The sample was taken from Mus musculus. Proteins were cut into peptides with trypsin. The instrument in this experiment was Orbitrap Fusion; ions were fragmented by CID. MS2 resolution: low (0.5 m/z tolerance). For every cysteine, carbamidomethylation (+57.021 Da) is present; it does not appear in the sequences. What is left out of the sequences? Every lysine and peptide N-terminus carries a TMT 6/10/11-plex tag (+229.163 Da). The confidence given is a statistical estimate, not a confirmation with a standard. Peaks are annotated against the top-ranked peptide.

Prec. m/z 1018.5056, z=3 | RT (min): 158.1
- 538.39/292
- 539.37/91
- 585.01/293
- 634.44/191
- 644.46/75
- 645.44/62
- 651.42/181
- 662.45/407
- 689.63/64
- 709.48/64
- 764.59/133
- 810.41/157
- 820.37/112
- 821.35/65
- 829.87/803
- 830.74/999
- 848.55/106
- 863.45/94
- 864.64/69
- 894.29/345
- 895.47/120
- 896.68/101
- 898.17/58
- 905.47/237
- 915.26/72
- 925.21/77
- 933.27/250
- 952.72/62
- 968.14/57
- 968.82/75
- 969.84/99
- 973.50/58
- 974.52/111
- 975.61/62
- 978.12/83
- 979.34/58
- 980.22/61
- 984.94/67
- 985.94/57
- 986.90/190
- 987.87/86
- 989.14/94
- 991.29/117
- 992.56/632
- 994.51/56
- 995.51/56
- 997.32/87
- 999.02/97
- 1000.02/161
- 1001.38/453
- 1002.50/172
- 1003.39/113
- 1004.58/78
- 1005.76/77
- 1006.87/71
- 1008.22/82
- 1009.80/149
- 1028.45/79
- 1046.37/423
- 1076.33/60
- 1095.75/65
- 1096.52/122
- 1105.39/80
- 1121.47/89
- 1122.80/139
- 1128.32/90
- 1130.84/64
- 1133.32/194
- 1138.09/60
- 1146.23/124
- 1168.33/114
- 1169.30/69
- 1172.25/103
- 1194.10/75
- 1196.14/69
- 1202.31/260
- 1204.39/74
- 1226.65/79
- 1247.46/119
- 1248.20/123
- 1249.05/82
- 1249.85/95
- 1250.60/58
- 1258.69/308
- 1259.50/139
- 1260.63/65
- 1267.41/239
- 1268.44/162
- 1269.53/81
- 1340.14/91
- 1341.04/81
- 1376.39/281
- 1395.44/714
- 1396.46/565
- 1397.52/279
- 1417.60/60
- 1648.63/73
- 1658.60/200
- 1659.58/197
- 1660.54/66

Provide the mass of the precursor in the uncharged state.
Taking the proton mass 1.00728 off the m/z and then multiplying by 3 gives 3052.495 Da.

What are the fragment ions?
y(5) = 651.42, y(7) = 863.45, y(9) = 1076.33, y(12) = 1417.60, y(12)++ = 709.48, y(15) = 1658.60, y(15)++ = 829.87, y(16)++ = 894.29, y(18)++ = 1008.22, y(20)++ = 1122.80, y(21)++ = 1172.25, b(6) = 925.21, b(8) = 1168.33, b(9) = 1267.41, b(10) = 1395.44, b(17)++ = 1046.37, b(18)++ = 1095.75, b(20)++ = 1202.31, b(21)++ = 1258.69, b(22)++ = 1340.14, b(8) isotope = 1169.30, b(9) isotope = 1268.44, b(10) isotope = 1396.46, y(15) isotope = 1659.58

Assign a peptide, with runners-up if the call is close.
{"GCYTVDNEVQPSGPEDNVVIIYLSR": "99%"}